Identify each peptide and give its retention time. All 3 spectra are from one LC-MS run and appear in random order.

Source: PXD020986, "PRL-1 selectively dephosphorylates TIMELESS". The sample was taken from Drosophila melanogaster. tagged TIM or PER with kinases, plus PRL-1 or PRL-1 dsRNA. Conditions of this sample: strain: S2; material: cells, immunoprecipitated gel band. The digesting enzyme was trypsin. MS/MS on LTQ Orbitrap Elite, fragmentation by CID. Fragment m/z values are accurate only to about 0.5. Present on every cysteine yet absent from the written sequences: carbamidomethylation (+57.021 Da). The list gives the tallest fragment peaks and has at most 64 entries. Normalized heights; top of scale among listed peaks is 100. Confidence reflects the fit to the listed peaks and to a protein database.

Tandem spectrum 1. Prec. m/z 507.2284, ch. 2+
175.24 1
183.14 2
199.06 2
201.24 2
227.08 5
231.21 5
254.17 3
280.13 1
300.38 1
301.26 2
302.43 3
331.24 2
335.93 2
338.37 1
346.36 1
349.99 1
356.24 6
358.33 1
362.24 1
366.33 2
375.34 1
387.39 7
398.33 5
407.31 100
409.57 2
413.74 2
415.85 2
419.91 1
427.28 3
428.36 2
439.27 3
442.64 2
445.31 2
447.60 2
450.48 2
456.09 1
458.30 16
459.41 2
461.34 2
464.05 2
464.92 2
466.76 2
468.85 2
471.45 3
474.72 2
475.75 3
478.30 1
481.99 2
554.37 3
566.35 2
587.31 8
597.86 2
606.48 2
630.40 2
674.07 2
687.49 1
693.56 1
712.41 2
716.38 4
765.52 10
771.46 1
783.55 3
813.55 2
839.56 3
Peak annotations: y2 at 231.21, y3 at 387.39, y7^2+ at 407.31, b4 at 427.28, y4 at 458.30, y4 13C at 459.41, y5 at 587.31, y6 at 716.38, b7-H2O at 765.52, b7 at 783.55
Likeliest peptide: EAPEEARPD
Match confidence: 0.99
Next best: none
Recorded at 19.6 min

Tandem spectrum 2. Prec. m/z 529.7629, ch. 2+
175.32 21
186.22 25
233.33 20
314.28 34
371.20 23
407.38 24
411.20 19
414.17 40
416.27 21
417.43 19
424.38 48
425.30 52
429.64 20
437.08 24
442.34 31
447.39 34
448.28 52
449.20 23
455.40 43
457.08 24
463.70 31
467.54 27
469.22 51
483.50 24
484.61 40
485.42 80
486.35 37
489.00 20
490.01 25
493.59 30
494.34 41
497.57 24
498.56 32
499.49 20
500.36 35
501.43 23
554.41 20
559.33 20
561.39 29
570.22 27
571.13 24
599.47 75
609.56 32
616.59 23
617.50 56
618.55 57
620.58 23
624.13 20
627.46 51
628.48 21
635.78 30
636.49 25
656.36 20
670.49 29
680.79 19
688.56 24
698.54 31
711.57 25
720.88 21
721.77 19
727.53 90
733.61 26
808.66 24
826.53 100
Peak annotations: b3 at 186.22, y2 at 233.33, b4 at 314.28, b5 at 371.20, b6 at 442.34, y6 at 617.50, b8 at 627.46, b8 13C at 628.48, y7-H2O or a9 at 670.49, y7 at 688.56, b9 at 698.54, b10 at 826.53
Likeliest peptide: GAGQGAGQAQTL
Match confidence: 0.99
Next best: none
Recorded at 27.6 min

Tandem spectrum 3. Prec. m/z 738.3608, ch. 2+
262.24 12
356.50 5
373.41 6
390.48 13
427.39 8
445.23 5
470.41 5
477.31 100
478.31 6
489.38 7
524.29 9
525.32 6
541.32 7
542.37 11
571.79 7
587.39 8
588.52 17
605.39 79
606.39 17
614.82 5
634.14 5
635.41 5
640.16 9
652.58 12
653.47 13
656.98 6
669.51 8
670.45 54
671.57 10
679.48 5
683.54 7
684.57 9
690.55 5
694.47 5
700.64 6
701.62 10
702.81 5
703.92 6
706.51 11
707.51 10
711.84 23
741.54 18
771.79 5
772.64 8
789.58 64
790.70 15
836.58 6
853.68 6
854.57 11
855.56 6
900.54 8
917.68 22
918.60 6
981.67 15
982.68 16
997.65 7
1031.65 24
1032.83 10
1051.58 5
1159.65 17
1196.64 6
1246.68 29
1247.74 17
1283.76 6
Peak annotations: y2 at 262.24, y3 at 390.48, b4-H2O at 427.39, b4 at 445.23, y4 at 477.31, y4 13C at 478.31, b5-H2O at 541.32, b5-NH3 at 542.37, y5-H2O at 587.39, y5 at 605.39, y5 13C at 606.39, b6-NH3 at 670.45, b6-NH3 13C at 671.57, y7 at 789.58, y7 13C at 790.70, b8-NH3 at 854.57, b8-NH3 13C at 855.56, y8-NH3 at 900.54, y8 at 917.68, y8 13C at 918.60, y9 at 1031.65, y9 13C at 1032.83, y10 at 1159.65, b11-H2O at 1196.64, y11 at 1246.68, y11 13C at 1247.74, b12-H2O at 1283.76
Likeliest peptide: QTSQNQALQSQSR
Match confidence: 0.99
Next best: none
Recorded at 20.4 min